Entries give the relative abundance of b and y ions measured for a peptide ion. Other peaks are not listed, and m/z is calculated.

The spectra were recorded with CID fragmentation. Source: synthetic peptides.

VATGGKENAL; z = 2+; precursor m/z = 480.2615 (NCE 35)
395.209 : 100 y_8++,
789.410 : 100 y_8+,
414.714 : 70 b_9++,
386.203 : 40 b_5+,
688.362 : 30 y_7+,
828.421 : 30 b_9+,
171.113 : 20 b_2+,
272.160 : 20 b_3+,
631.341 : 20 y_6+

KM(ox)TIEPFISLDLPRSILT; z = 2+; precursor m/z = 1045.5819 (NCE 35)
986.053 : 100 b_17++,
976.517 : 29 b_8+,
1471.852 : 27 y_13+,
1027.615 : 26 y_9+,
799.504 : 24 y_7+,
929.511 : 15 b_16++,
800.951 : 11 y_14++,
1114.647 : 11 y_10+,
1291.660 : 10 b_11+,
686.420 : 9 y_6+,
1227.731 : 9 y_11+,
1600.895 : 6 y_14+,
863.433 : 5 b_7+,
914.531 : 5 y_8+,
619.312 : 4 b_5+,
872.969 : 4 b_15++,
908.017 : 4 y_16++,
981.534 : 4 y_17++,
1404.744 : 3 b_12+,
829.453 : 2 b_14++,
857.493 : 2 y_15++,
1713.979 : 2 y_15+,
1815.026 : 2 y_16+,
490.269 : 1 b_4+,
751.402 : 1 b_13++,
1176.633 : 1 b_10+,
1374.799 : 1 y_12+

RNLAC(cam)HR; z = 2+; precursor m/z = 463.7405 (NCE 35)
455.272 : 100 b_4+,
752.362 : 33 b_6+,
175.119 : 21 y_1+,
770.373 : 13 y_6+,
656.330 : 8 y_5+,
385.690 : 7 y_6++,
376.685 : 6 b_6++,
615.303 : 6 b_5+,
272.126 : 5 y_4++,
312.178 : 4 y_2+,
543.246 : 3 y_4+,
328.668 : 2 y_5++,
384.235 : 2 b_3+,
271.151 : 1 b_2+,
472.209 : 1 y_3+

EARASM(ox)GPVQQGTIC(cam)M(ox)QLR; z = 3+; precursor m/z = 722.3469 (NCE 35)
586.280 : 100 b_11++,
995.961 : 94 b_18++,
994.481 : 83 y_8+,
836.412 : 67 y_6+,
625.803 : 64 y_10++,
915.435 : 64 b_9+,
665.314 : 56 b_13++,
662.293 : 42 b_6+,
937.459 : 42 y_7+,
1122.539 : 42 y_9+,
563.297 : 36 y_4+,
614.791 : 36 b_12++,
1043.494 : 33 b_10+,
522.251 : 31 b_10++,
458.221 : 25 b_9++,
561.773 : 25 y_9++,
1171.552 : 22 b_11+,
469.233 : 19 y_7++,
939.419 : 19 b_17++,
258.132 : 17 b_5++,
362.167 : 17 y_5++,
418.710 : 17 y_6++,
869.408 : 17 y_15++,
875.389 : 17 b_16++,
982.977 : 17 y_17++,
416.262 : 14 y_3+,
497.744 : 14 y_8++,
752.374 : 14 y_13++,
1250.598 : 14 y_10+,
288.203 : 11 y_2+,
357.188 : 11 b_3+,
801.872 : 11 b_15++,
825.892 : 11 y_14++,
675.337 : 8 y_11++,
1018.495 : 8 y_18++,
408.687 : 6 b_8++,
428.225 : 6 b_4+,
515.257 : 6 b_5+,
816.367 : 6 b_8+,
1442.706 : 6 b_14+,
360.161 : 3 b_7++,
723.328 : 3 y_5+,
1228.574 : 3 b_12+

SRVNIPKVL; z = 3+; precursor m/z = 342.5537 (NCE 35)
456.318 : 100 y_4+,
457.252 : 51 b_4+,
285.672 : 38 b_5++,
229.130 : 27 b_4++,
447.780 : 16 b_8++,
570.336 : 9 b_5+,
334.198 : 5 b_6++,
132.102 : 3 y_1+,
244.140 : 3 b_2+,
285.205 : 1 y_5++,
359.265 : 1 y_3+

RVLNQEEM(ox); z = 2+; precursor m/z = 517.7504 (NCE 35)
869.448 : 100 b_7+,
369.261 : 74 b_3+,
740.405 : 65 b_6+,
666.240 : 48 y_5+,
611.362 : 42 b_5+,
483.304 : 35 b_4+,
166.053 : 32 y_1+,
295.096 : 22 y_2+,
552.197 : 16 y_4+,
424.138 : 15 y_3+,
370.706 : 14 b_6++,
779.324 : 11 y_6+,
256.177 : 10 b_2+,
435.227 : 7 b_7++

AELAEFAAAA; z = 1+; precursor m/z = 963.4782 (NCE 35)
874.430 : 100 b_9+,
803.393 : 44 b_8+,
732.356 : 13 b_7+,
661.319 : 4 b_6+